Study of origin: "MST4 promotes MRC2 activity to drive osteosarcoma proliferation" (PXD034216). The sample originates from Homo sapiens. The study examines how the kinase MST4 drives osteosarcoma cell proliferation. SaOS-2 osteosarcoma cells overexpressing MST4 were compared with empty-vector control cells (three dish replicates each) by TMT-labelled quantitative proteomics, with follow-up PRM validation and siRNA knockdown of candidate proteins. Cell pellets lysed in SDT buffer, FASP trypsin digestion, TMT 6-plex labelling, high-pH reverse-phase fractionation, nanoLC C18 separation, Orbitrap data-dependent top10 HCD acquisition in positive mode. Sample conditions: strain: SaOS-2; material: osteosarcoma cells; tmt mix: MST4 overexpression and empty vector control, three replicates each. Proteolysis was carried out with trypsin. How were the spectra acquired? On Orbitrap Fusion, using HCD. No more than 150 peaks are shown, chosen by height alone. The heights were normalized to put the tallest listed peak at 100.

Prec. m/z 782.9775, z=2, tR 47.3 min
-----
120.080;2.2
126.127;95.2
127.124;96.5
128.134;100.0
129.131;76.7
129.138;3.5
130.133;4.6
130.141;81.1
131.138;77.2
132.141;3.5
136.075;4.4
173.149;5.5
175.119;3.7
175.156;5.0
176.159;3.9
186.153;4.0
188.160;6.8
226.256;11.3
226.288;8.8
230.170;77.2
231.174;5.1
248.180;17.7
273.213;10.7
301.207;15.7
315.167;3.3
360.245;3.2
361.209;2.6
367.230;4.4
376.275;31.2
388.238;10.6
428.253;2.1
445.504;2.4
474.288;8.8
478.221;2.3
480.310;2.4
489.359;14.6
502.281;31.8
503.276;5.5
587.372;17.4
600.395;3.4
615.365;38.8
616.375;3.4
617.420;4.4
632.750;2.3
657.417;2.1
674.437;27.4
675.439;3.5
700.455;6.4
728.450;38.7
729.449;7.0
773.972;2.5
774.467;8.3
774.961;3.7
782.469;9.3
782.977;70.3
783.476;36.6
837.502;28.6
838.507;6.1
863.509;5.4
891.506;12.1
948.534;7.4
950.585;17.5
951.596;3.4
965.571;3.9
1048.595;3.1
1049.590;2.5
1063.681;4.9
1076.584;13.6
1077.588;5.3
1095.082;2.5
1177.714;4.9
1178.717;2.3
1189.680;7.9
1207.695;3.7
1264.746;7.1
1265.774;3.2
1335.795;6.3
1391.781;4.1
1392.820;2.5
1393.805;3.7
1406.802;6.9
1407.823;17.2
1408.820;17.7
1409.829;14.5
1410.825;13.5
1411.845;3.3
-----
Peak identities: reporter 128.134 | reporter 127.124 | reporter 126.127 | reporter 130.141 | intact tag 230.170 | reporter 131.138 | reporter 129.131 | prec^2 782.977 | b4 615.365 | b5 728.450 | prec^2 isotope 783.476 | b3 502.281 | y1 376.275 | y5 837.502 | y4 674.437 | y6 950.585 | a4 587.372 | b1 301.207 | y2 489.359 | b8 1076.584 | b6 891.506 | a1 273.213 | b2 388.238 | a3 474.288 | prec-NH3^2 774.467 | b9 1189.680 | b7 948.534 | y9 1264.746 | b5 isotope 729.449 | a5 700.455 | y5 isotope 838.507 | b8 isotope 1077.588 | intact tag isotope 231.174 | y8 1177.714 | reporter 130.133 | y3 617.420 | Y immonium 136.075 | reporter 129.138 | y4 isotope 675.439 | reporter isotope 132.141 | y3-NH3 600.395 | y6 isotope 951.596 | internal SNL 315.167 | a2 360.245 | a8 1048.595 | prec-H2O^2 773.972 | a8 isotope 1049.590 | y8 isotope 1178.717 | internal SNLL 428.253 | y4-NH3 657.417
Candidate peptides:
1. [TMT6plex]-ASNLLYGQLK[TMT6plex] 0.99
Chemical formula: C66[13C]8H123N15[15N]2O19; Calculated mass: 1563.9390 Da; Intensity explained: 84%; Cleavages seen: 9 of 9; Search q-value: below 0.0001; Source protein: DnaJ homolog subfamily C member 10 (DNAJC10, Q8IXB1); Position in protein: 493-502; Precursor neutral mass: 1563.940 Da; Residues whose order the peaks leave open: none